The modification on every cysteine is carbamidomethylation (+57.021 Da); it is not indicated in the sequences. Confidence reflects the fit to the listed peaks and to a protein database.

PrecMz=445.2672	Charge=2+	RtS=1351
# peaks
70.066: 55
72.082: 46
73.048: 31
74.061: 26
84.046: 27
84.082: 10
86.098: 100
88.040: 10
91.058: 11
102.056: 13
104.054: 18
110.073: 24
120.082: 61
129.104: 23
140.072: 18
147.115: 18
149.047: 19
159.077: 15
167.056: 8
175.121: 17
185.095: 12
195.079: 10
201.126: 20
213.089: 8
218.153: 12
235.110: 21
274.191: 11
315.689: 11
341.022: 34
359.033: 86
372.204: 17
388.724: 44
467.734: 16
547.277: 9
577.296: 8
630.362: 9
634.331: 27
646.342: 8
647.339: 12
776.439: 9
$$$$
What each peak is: none made
Sequences that fit: no peptide assigned
Neutral mass: 888.520 Da

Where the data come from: The sample under study is from Homo sapiens. Conditions of this sample: strain: HK-2; material: cells; treatment: sodium oxalate. Protease for the digest: trypsin. Mass spectrometer: Q Exactive. Fragmentation method: HCD.